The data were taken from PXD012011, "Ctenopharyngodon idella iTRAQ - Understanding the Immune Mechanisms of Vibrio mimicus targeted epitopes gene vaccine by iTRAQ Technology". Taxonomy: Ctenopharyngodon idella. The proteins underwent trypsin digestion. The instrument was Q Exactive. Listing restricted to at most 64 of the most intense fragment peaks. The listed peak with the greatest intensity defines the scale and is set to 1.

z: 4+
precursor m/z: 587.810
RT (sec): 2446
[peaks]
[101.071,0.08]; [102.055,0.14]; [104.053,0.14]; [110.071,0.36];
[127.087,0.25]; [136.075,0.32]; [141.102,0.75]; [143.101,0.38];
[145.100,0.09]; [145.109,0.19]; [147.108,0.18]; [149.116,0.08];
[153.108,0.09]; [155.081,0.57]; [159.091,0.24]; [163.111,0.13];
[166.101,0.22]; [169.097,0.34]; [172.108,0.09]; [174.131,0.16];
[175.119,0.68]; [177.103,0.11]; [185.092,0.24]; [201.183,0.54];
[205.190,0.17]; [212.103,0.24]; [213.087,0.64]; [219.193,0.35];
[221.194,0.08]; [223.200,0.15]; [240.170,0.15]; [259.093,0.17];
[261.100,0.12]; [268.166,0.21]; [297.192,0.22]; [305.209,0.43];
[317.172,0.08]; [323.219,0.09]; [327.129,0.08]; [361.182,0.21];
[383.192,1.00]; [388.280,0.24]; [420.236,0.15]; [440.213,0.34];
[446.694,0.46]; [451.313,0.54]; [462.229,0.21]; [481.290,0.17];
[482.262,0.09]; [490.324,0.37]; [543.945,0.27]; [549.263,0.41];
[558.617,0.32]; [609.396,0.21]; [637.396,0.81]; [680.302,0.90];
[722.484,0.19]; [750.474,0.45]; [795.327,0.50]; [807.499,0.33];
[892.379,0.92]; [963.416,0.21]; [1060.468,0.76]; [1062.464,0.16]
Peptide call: K(+304.21)GFIGPGIDVPAPDMSTGER
Conf.: firm, 99%
PTMs: an iTRAQ 8-plex tag on K1
Calculated mass: 2347.2149 Da
Matched intensity: 51%
What each peak is: 175.119: y1; 361.182: y3; 462.229: y4; 549.263: y5; 680.302: y6; 795.327: y7; 892.379: y8; 446.694: y8++; 963.416: y9; 1060.468: y10; 490.324: b2; 637.396: b3; 750.474: b4; 807.499: b5; 481.290: b7++; 609.396: a3; 722.484: a4; 212.103: internal GPG; 268.166: internal IGP; 383.192: internal PGID; 482.262: internal PGIDV; 102.055: immonium E; 104.053: immonium M; 305.209: cleaved tag